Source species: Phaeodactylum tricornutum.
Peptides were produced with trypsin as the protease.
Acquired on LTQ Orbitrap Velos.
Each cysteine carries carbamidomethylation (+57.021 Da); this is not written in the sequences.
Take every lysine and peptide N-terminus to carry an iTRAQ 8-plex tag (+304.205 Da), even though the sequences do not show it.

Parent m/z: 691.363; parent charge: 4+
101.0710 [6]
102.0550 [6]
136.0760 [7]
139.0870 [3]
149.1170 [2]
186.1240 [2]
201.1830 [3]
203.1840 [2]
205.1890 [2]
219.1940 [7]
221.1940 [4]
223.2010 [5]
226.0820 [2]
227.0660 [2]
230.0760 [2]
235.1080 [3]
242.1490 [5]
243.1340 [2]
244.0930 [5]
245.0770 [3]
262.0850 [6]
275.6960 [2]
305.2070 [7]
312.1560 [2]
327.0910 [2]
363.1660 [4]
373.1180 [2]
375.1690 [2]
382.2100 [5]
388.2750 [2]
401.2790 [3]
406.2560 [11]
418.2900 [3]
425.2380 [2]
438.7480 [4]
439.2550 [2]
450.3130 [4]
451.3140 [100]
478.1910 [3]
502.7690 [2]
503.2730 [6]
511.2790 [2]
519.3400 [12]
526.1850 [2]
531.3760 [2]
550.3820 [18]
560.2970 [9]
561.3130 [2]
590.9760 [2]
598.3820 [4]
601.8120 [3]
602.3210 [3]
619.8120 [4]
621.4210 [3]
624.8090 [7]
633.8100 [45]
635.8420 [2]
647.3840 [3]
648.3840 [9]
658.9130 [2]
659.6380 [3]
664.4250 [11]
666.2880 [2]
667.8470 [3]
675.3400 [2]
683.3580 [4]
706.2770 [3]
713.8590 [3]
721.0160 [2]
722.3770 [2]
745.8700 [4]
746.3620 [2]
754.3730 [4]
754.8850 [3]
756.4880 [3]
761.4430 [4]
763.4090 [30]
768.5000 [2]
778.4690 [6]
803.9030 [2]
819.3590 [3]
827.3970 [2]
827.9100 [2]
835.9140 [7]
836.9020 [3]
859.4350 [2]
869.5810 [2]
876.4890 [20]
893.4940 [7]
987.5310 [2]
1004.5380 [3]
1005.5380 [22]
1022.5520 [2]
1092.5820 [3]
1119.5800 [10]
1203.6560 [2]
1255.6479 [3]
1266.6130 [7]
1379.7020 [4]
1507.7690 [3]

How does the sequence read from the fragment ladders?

The precursor's neutral mass is 2761.423 Da, given m/z 691.363 and charge 4+.

Start at 19.018 (water plus a proton) and follow the y series from the C-terminus:
y1 451.3140: +432.2962 = K(+304.21)
y2 550.3820: +99.0680 = V
y3 664.4250: +114.0430 = N
y4 778.4690: +114.0440 = N
y5 893.4940: +115.0250 = D
y7 1092.5820: +199.0880 = a gap that could be A + Q
y8 1255.6479: +163.0659 = Y
The whole peptide (MH+) lies 1506.78 above the last y ion, matching a gap, not read here

b series, N-terminal residue first, counted from a proton (1.007):
b1 406.2560: +405.2487 = T with the terminal +304.21
b2 519.3400: +113.0840 = L/I
b3 648.3840: +129.0440 = E
b4 763.4090: +115.0250 = D
b5 876.4890: +113.0800 = L/I
b6 1005.5380: +129.0490 = E
b7 1119.5800: +114.0420 = N
b8 1266.6130: +147.0330 = M(+15.99)
b9 1379.7020: +113.0890 = L/I
b10 1507.7690: +128.0670 = Q

So far the sequence reads TLEDLENM[Oxidation]LQY<199.0880>DNNVK, with masses in place of the unread parts. I and L are not distinguished.

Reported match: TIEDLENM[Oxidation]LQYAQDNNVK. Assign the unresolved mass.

199.0880 Da is AQ, whose residues add up to 199.096.
Total: 2761.405 Da calculated, 2761.423 Da from the precursor.

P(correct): 0.99
Fragment annotation: 101.07 -> immonium Q, 102.06 -> immonium E, 136.08 -> immonium Y, 226.08 -> int EN-H2O, 227.07 -> int ED-H2O, 230.08 -> int DN, 235.11 -> int YA, 242.15 -> int LQ, 243.13 -> int IE, 244.09 -> int EN, 245.08 -> int ED, 262.09 -> int NM[Oxidation], 275.70 -> y2^2, 363.17 -> int QYA, 375.17 -> int NM[Oxidation]L, 406.26 -> b1, 451.31 -> y1, 478.19 -> int YAQD, 502.77 -> y6-NH3^2, 511.28 -> y6^2, 519.34 -> b2, 550.38 -> y2, 619.81 -> y8-NH3^2, 648.38 -> b3, 664.43 -> y3, 683.36 -> y9-H2O^2, 761.44 -> y4-NH3, 763.41 -> b4, 778.47 -> y4, 876.49 -> b5, 893.49 -> y5, 987.53 -> b6-H2O, 1004.54 -> y6-NH3, 1005.54 -> b6, 1092.58 -> y7, 1119.58 -> b7, 1255.65 -> y8, 1266.61 -> b8, 1379.70 -> b9, 1507.77 -> b10